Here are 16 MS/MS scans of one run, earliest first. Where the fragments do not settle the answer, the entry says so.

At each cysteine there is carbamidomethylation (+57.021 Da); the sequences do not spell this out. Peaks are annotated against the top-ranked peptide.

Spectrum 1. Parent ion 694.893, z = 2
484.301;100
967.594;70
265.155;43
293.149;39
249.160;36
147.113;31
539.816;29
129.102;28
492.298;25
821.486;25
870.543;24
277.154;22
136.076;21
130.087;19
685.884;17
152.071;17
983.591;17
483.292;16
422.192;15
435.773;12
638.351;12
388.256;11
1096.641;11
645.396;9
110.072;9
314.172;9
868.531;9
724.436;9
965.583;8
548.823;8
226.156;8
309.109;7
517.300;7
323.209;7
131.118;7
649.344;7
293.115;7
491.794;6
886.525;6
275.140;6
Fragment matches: no assignments
Interpretation: none found
Observed mass: 1387.771 Da

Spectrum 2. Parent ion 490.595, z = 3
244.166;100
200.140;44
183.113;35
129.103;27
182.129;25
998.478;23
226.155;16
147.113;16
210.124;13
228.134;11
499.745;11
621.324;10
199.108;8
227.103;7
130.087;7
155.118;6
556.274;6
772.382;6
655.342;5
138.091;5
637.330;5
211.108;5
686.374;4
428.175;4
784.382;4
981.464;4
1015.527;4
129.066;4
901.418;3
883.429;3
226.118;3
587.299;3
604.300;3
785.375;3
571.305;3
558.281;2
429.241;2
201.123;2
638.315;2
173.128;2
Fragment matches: y1 147.113 | y2 244.166 | y5 587.299 | y6 686.374 | y11^2 621.324 | b2 228.134 | y1-18 129.103 | y1-17 130.087 | y2-18 226.155 | b2-18 210.124 | b2-17 211.108 | b11-18^2 604.300 | a2 200.140 | internal PE-28 199.108 | internal PE 227.103 | internal PESN 428.175 | internal PESNK 556.274 | internal PESNKV 655.342
Interpretation: QVPESNKVEVDPK at M+1
Certainty: very high
Observed mass: 1468.763 Da (M+1 peak); Order not fixed by the main ion series: Q1-V2, P3-K7, E9-D11

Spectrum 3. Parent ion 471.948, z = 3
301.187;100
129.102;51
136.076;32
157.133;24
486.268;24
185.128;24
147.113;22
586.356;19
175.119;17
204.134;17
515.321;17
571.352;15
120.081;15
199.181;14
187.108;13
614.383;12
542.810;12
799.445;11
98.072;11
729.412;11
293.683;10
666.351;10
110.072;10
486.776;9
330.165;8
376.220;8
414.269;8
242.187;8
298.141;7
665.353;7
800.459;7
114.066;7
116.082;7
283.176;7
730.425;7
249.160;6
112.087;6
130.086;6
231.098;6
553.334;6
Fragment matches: y1 147.113 | y2 204.134 | y3 301.187 | y4 414.269 | y5 515.321 | y6 614.383 | y7 729.412 | b2 242.187 | b5 571.352 | b7 799.445 | y1-18 129.102 | y1-17 130.086 | y2-17 187.108 | y3-18 283.176 | y5-18^2 249.160 | b5-18 553.334 | internal TE 231.098 | internal TEV 330.165
Interpretation: LKTEVIDVTLPGK at M+1
Certainty: high
Observed mass: 1412.822 Da (M+1 peak); Order not fixed by the main ion series: L1-K2, T3-V5

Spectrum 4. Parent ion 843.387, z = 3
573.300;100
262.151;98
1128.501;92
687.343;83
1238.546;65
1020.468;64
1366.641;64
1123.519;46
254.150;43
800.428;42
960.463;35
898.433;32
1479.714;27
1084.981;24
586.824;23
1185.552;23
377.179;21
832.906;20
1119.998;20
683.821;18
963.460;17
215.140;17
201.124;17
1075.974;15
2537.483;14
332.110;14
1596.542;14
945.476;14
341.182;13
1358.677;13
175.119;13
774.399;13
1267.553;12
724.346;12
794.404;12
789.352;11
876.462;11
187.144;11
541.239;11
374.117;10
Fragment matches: y1 175.119 | y2 262.151 | y3 377.179 | y5 573.300 | y6 687.343 | y7 800.428 | y8 960.463 | y9 1123.519 | y10 1238.546 | y11 1366.641 | y11^2 683.821 | y12 1479.714 | y14^2 832.906 | y15^2 898.433 | y17^2 1020.468 | y18^2 1084.981 | y19^2 1128.501 | y19-17^2 1119.998 | b3-18 254.150 | b4-18 341.182 | internal TL-28 187.144 | internal LS 201.124 | internal TL 215.140 | internal SED 332.110 | internal EDE 374.117
Interpretation: GTLSEDEMGQIKDYCINPVDSR at M+1
Certainty: very high
Observed mass: 2527.139 Da (M+1 peak); Order not fixed by the main ion series: G1-L3, D6-E7, G9-Q10, P18-V19

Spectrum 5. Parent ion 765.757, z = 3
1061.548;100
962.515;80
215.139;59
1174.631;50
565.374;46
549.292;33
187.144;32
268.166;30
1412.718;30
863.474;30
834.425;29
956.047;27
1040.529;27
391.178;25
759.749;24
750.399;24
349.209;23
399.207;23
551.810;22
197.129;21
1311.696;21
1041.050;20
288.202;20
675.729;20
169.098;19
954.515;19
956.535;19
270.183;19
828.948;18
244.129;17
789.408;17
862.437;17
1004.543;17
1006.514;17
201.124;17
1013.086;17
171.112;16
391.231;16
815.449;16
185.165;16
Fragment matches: y3 349.209 | y5 549.292 | y8 834.425 | y10 1004.543 | y11 1061.548 | y12 1174.631 | y13 1311.696 | y14 1412.718 | y16^2 828.948 | y19^2 962.515 | b10-18^2 551.810 | b16-17^2 815.449 | a2 215.139 | precursor-17^3 759.749 | internal PA 169.098 | internal AV 171.112 | internal PAV 268.166 | internal PAVM 399.207
Interpretation: EIKPAVMITHIGGIDAVAETTK at M+1
Certainty: high
Observed mass: 2294.249 Da (M+1 peak); Order not fixed by the main ion series: E1-K3, P4-V6, M7-I8, G13-I14, D15-V17, A18-E19, T20-K22

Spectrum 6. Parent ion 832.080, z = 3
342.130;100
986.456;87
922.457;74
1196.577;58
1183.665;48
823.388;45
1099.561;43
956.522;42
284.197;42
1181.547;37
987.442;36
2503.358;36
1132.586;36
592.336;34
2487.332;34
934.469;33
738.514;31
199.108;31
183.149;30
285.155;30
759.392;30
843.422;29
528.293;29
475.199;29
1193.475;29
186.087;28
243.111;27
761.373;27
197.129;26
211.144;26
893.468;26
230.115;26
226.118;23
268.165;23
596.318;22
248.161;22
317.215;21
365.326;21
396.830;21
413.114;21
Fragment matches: y7 823.388 | y8 986.456 | y10 1196.577 | b3 284.197 | b9 956.522 | y7-64 759.392 | y8-64 922.457 | y10-64 1132.586
Interpretation: GLIVSCQVVPEDPIYTDDM[Oxidation]VVK at M+1
Certainty: low
Observed mass: 2493.218 Da (M+1 peak)

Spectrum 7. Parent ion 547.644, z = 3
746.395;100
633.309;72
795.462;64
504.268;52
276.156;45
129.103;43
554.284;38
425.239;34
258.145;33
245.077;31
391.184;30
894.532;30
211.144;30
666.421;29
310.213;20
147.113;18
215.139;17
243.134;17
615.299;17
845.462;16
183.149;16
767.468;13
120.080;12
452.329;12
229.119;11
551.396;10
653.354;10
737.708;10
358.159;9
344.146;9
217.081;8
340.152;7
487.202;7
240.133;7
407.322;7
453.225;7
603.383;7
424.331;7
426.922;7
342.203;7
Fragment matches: y1 147.113 | y2 276.156 | y3 391.184 | y4 504.268 | y5 633.309 | y6 746.395 | y7 845.462 | b4 452.329 | b5 551.396 | b6 666.421 | b7 795.462 | b8 894.532 | y1-18 129.103 | y2-18 258.145 | y5-18 615.299 | a4 424.331 | a7 767.468 | internal LP-28 183.149 | internal LP 211.144 | internal LE-28 215.139 | internal DE-28 217.081 | internal EV 229.119 | internal LE 243.134 | internal DE 245.077 | internal PLV 310.213 | internal ELD-18 340.152 | internal EVL 342.203 | internal VDE 344.146 | internal ELD 358.159 | internal PLVD 425.239 | internal ELDE 487.202 | internal PLVDE 554.284 | internal PLVDEV 653.354
Interpretation: KLPLVDEVLELDEK at M+1
Certainty: very high
Observed mass: 1639.910 Da (M+1 peak); Order not fixed by the main ion series: K1-L4

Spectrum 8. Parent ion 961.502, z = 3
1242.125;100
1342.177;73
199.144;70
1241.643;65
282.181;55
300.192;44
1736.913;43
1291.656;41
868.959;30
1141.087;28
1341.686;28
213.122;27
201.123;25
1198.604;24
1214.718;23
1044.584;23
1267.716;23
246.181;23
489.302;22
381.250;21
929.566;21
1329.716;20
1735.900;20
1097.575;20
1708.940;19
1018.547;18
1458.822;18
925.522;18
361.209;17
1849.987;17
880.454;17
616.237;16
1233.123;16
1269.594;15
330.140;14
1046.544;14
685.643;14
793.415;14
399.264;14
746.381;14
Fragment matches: y2 246.181 | y3 361.209 | y4 489.302 | y8 929.566 | y9 1044.584 | y11 1214.718 | y12 1329.716 | y15 1735.900 | y18^2 1046.544 | y22^2 1241.643 | y24^2 1341.686 | b2 199.144 | b3 300.192 | b4 399.264 | y22-17^2 1233.123 | b3-18 282.181 | b4-18 381.250 | internal VT 201.123 | y24^2 iso1 1342.177 | y15 iso1 1736.913
Interpretation: VVTVSDSTGWIYDKDGIDVDLLKDVK at M+2
Certainty: high
Observed mass: 2881.484 Da (M+2 peak); Order not fixed by the main ion series: S5-T8, G9-I11, Y12-K14, G16-I17, V19-L22, V25-K26

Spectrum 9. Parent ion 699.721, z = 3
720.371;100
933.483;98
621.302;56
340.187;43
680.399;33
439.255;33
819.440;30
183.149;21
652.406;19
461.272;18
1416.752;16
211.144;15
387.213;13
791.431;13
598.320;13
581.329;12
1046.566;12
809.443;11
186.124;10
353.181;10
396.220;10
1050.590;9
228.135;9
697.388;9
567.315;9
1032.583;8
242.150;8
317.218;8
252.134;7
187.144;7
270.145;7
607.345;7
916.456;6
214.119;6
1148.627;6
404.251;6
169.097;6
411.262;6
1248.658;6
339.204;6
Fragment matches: y3 317.218 | y4 404.251 | y5 461.272 | y6 621.302 | y7 720.371 | y8 819.440 | y9 933.483 | y10 1046.566 | y12 1248.658 | y14 1416.752 | b3 242.150 | b4 339.204 | b6 581.329 | b7 680.399 | b11 1050.590 | y9-17 916.456 | a7 652.406 | internal PA 169.097 | internal LP-28 183.149 | internal NV-28 186.124 | internal LP 211.144 | internal NV 214.119 | internal IN 228.135 | internal PAT-18 252.134 | internal PAT 270.145 | internal PIE 340.187 | internal PIEV 439.255 | internal PATTIN 598.320 | internal PIEVPA 607.345
Interpretation: AGLPIEVPATTINVVCGSGLK at M+1
Certainty: very high
Observed mass: 2096.141 Da (M+1 peak); Order not fixed by the main ion series: A1-L3, I5-E6, P8-A9, G19-K21

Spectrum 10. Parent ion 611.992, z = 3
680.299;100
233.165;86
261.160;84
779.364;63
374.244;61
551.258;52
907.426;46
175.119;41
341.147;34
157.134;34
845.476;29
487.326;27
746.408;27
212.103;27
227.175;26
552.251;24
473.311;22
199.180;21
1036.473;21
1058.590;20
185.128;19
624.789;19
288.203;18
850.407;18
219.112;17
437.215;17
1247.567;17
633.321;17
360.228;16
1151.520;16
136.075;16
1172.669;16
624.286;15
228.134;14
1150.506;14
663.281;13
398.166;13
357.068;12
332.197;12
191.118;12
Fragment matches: y1 175.119 | y3 437.215 | y3^2 219.112 | y4 551.258 | y5 680.299 | y6 779.364 | y7 850.407 | y8 907.426 | y9 1036.473 | y10 1150.506 | y11 1247.567 | y11^2 624.286 | b2 261.160 | b3 374.244 | b4 487.326 | a2 233.165 | internal LL-28 199.180 | internal PN 212.103 | internal LL 227.175 | internal GAV 228.134 | internal PNE 341.147 | internal PNEG 398.166 | y11^2 iso1 624.789
Interpretation: FLLIVPNEGAVENFDR at M+1
Certainty: very high
Observed mass: 1832.954 Da (M+1 peak); Order not fixed by the main ion series: F1-L2, F14-D15

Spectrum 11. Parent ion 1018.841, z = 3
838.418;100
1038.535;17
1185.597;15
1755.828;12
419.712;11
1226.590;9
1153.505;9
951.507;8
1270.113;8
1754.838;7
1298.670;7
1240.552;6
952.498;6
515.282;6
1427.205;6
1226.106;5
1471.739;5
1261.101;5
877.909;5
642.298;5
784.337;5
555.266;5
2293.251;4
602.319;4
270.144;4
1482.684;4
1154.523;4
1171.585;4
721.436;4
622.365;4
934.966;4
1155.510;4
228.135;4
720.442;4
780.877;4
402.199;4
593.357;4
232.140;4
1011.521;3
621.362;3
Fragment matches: y2 232.140 | y5 555.266 | y6 642.298 | y8 838.418 | y8^2 419.712 | y9 951.507 | y10 1038.535 | y11 1185.597 | y12 1298.670 | y22^2 1226.106 | b4 402.199 | b5 515.282 | b6 602.319 | b16 1754.838 | b16^2 877.909 | y23-17^2 1261.101 | b3-18 270.144 | internal NL 228.135 | b16 iso1 1755.828
Interpretation: VTSNLSPWFHEVNAGDIFSIPVSHGEGR at M+2
Certainty: moderate
Not ruled out: VTSNLSPWFHEVN[Deamidated]AGDIFSIPVSHGEGR at M+1 [very low]
The extra dalton could be deamidation or an isotope peak.
Observed mass: 3053.501 Da (M+2 peak)

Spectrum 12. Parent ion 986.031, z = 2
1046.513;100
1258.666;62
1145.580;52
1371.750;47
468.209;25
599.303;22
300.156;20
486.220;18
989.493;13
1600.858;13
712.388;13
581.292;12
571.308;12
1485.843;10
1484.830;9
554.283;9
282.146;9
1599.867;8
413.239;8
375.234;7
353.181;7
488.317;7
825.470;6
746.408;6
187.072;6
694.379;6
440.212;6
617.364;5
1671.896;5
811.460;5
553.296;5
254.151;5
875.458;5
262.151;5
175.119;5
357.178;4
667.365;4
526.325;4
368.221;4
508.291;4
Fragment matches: y1 175.119 | y2 262.151 | y3 375.234 | y4 488.317 | y5 617.364 | y6 746.408 | y8 989.493 | y9 1046.513 | y10 1145.580 | y11 1258.666 | y12 1371.750 | y13 1484.830 | y14 1599.867 | b2 187.072 | b3 300.156 | b5 486.220 | b6 599.303 | b7 712.388 | b8 825.470 | b3-18 282.146 | b4-18 353.181 | b5-18 468.209 | b6-18 581.292 | b7-18 694.379 | a6 571.308 | internal GIAD 357.178 | internal IADI 413.239 | y13 iso1 1485.843 | y14 iso1 1600.858
Interpretation: EGIADIILVGNEEEILSR at M+1
Certainty: very high
Observed mass: 1970.047 Da (M+1 peak); Order not fixed by the main ion series: E1-G2, N11-E12

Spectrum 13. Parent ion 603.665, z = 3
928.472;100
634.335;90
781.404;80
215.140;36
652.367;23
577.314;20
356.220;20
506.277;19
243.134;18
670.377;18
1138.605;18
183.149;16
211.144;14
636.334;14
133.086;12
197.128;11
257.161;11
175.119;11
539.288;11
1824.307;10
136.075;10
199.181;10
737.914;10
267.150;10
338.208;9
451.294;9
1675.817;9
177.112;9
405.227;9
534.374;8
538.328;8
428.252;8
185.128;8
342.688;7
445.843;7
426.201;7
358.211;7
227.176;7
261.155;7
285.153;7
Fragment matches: y1 175.119 | y3 405.227 | y4 506.277 | y5 577.314 | y6 634.335 | y7 781.404 | y8 928.472 | y10 1138.605 | b2 243.134 | b3 356.220 | b6 670.377 | y2-17 257.161 | b3-18 338.208 | b4-18 451.294 | b5-18 538.328 | b6-18 652.367 | a2 215.140 | internal PL-28 183.149 | internal IL-28 199.181 | internal PL 211.144 | internal IL 227.176 | internal PLF 358.211 | internal LLSN 428.252
Interpretation: EILLSNPLFFGATMVR at M+1
Certainty: very high
Observed mass: 1807.973 Da (M+1 peak); Order not fixed by the main ion series: E1-I2, L4-N6, P7-L8, M14-V15

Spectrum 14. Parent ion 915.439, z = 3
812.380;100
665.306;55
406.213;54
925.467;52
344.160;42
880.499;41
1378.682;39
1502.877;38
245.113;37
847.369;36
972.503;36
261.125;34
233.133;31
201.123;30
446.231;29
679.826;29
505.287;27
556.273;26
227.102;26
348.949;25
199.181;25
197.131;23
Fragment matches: y3 406.213 | y4 505.287 | y5 665.306 | y6 812.380 | y7 925.467 | b9 972.503
Interpretation: IAPTYPTVEELEQAM[Oxidation]ELFCVCVK at M+1
Certainty: moderate
Not ruled out: IAPTYPTVEELEQ[Deamidated]AM[Oxidation]ELFCVCVK [very low]
The extra dalton could be deamidation or an isotope peak.
Observed mass: 2743.295 Da (M+1 peak)

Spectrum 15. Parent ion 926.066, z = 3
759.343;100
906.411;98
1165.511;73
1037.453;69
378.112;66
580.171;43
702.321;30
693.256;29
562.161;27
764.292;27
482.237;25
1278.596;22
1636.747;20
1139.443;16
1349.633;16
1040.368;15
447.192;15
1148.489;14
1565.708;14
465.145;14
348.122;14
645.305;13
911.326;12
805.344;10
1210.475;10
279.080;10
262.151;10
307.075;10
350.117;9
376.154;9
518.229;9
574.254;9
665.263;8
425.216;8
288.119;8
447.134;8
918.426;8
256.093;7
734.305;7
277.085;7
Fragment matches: y2 262.151 | y3 425.216 | y4 482.237 | y5 645.305 | y6 702.321 | y7 759.343 | y8 906.411 | y9 1037.453 | y10 1165.511 | y11 1278.596 | y12 1349.633 | y14 1565.708 | y15 1636.747 | y10-17 1148.489 | y10-18^2 574.254 | internal ASE 288.119
Interpretation: CYASDIAMEVASEAIQMFGGYGYSR
Certainty: high
Observed mass: 2775.176 Da; Order not fixed by the main ion series: C1-V10, S12-E13, S24-R25

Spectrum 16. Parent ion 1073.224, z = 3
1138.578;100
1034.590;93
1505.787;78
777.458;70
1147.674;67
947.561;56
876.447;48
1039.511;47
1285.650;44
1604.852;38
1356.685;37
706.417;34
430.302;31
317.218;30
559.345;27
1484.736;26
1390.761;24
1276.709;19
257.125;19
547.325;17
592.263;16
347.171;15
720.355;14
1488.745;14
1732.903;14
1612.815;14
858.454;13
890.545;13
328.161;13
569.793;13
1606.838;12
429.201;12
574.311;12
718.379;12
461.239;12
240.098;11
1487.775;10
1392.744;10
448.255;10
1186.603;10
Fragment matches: y3 317.218 | y4 430.302 | y5 559.345 | y6 706.417 | y7 777.458 | y8 890.545 | y9 947.561 | y10 1034.590 | y11 1147.674 | y12 1276.709 | y13 1390.761 | y14 1505.787 | y15 1604.852 | y16 1732.903 | b4 429.201 | b5 592.263 | b6 720.355 | b8 876.447 | b9 1039.511 | b10 1138.578 | b10^2 569.793 | b11 1285.650 | b12 1356.685 | b13 1484.736 | b14 1612.815 | y14-18 1487.775 | y14-17 1488.745 | y16-17^2 858.454 | internal QQ 257.125 | internal AQQ 328.161 | internal FAQ 347.171 | internal YKGV 448.255 | internal IAFE 461.239
Interpretation: GLEEYKGVYVFAQQVDNELSGIAFELLGK at M+1
Certainty: very high
Observed mass: 3216.650 Da (M+1 peak); Order not fixed by the main ion series: G1-E4, G7-V8, L27-K29

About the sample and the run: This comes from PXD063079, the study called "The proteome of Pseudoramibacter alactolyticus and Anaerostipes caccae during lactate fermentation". The study's record names Anaerostipes caccae and Pseudoramibacter alactolyticus. Proteomics of the chain-elongating bacteria Pseudoramibacter alactolyticus and Anaerostipes caccae grown on lactate with added acetate. For P. alactolyticus, the effect of leaving out acetate on the soluble proteome was also tested by comparing cultures grown on lactate with and without acetate. Sample details: material: cells; time: mid-exponential phase. Digestion: trypsin. Tandem mass spectra were obtained on Q Exactive by means of HCD fragmentation.